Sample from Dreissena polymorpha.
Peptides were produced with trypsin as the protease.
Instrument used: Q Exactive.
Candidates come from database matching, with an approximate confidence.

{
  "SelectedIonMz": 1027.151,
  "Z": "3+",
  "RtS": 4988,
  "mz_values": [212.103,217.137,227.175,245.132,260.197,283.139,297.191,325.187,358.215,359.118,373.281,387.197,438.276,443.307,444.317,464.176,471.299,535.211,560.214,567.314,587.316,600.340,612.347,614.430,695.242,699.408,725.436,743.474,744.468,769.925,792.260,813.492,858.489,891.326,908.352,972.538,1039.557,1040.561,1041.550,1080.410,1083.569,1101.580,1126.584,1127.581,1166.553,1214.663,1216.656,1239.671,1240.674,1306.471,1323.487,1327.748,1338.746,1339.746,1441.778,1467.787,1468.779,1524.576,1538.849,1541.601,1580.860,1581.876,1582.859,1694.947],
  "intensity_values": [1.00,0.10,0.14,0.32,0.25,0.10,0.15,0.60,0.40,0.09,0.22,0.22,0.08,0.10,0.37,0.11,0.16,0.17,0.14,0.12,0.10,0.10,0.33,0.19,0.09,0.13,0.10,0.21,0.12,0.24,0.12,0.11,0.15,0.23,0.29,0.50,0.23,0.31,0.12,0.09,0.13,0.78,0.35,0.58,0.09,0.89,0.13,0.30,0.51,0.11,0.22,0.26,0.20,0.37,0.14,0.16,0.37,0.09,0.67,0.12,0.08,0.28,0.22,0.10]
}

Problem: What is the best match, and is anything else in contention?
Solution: YGQDAC(+57.02)NVGDEGGFAPNILENDEGLALLK
Confidence: 99%
Runners-up: n/a

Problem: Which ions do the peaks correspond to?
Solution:
* 212.103 = PN internal
* 1214.663 = y_11
* 1101.580 = y_10
* 1538.849 = y_14
* 325.187 = PNI internal
* 1127.581 = y_22-NH3++
* 972.538 = y_9
* 444.317 = y_4
* 908.352 = b_8
* 1327.748 = y_12
* 260.197 = y_2
* 769.925 = y_14++
* 891.326 = b_8-NH3
* 1323.487 = b_13
* 373.281 = y_3
* 743.474 = y_7
* 614.430 = y_6
* 535.211 = b_5
* 858.489 = y_8
* 1441.778 = y_13
* 227.175 = IL internal
* 1083.569 = y_10-H2O
* 792.260 = b_7-NH3
* 1541.601 = b_15
* 567.314 = PNILE internal
* 464.176 = b_4
* 1306.471 = b_13-NH3
* 283.139 = APN internal
* 359.118 = END internal
* 1524.576 = b_15-NH3
* 695.242 = b_6
* 1080.410 = b_10

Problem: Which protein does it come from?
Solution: Enolase (DPMN_159151, A0A9D4IQG2), residues 200 to 228.

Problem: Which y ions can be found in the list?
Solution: y2, y3, y4, y6, y7, y8, y9, y10, y11, y12, y13 and y14.

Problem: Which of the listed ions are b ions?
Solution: b4, b5, b6, b8, b10, b13 and b15.

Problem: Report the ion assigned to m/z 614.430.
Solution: m/z 614.430: y_6, the last 6 residues (GLALLK), charge 1+.